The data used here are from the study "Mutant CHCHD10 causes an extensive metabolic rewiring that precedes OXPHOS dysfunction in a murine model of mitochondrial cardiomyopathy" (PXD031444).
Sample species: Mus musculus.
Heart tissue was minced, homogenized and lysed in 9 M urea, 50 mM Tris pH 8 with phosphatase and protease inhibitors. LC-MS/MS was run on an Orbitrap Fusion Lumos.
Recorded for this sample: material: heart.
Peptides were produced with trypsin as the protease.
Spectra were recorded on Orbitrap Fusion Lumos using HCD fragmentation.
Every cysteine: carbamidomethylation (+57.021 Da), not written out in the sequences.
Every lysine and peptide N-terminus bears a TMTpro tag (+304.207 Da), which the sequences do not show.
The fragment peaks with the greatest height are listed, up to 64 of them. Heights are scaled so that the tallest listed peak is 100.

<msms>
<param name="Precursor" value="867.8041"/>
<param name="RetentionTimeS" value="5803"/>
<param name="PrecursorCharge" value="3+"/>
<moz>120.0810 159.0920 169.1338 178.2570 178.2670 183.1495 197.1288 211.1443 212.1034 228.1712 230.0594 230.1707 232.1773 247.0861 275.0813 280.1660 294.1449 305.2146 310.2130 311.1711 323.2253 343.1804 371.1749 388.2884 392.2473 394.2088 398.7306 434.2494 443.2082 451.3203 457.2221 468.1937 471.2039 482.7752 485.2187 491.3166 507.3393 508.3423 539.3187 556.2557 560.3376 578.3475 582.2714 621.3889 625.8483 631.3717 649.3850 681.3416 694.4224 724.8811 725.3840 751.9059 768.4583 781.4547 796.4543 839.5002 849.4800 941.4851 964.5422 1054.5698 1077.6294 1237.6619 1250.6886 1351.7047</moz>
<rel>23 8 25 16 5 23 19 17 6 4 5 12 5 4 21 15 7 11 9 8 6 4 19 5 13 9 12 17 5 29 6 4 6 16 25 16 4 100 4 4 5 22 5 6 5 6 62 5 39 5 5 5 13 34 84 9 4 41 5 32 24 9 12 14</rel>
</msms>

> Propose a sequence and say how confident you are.
1. SVSAFAPICNPVLCSWGK [99%]

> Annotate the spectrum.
{"120.0810": "immonium F", "159.0920": "immonium W", "169.1338": "internal-PV-28", "183.1495": "internal-PI-28", "197.1288": "internal-PV", "211.1443": "internal-PI", "212.1034": "internal-NP", "247.0861": "internal-CN-28", "275.0813": "internal-CN", "305.2146": "whole tag", "310.2130": "internal-PVL", "311.1711": "internal-NPV", "371.1749": "internal-PIC", "392.2473": "b(1)", "451.3203": "y(1)", "471.2039": "internal-CNPV", "485.2187": "internal-PICN", "491.3166": "b(2)", "508.3423": "y(2)", "560.3376": "b(3)-18", "578.3475": "b(3)", "582.2714": "internal-PICNP", "621.3889": "a(4)", "625.8483": "y(8)^2+", "631.3717": "b(4)-18", "649.3850": "b(4)", "681.3416": "internal-PICNPV", "694.4224": "y(3)", "768.4583": "a(5)", "781.4547": "y(4)", "796.4543": "b(5)", "849.4800": "b(6)-18", "941.4851": "y(5)", "964.5422": "b(7)", "1054.5698": "y(6)", "1077.6294": "b(8)", "1237.6619": "b(9)", "1250.6886": "y(8)", "1351.7047": "b(10)"}

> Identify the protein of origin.
S-formylglutathione hydrolase (Esd, Q9R0P3), residues 168 to 185.

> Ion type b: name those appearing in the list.
b1, b2, b3, b4, b5, b7, b8, b9 and b10.

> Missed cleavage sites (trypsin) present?
The peptide contains none.

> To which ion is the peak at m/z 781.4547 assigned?
That's y(4) at m/z 781.4547, in other words the last 4 residues (SWGK), charge 1+.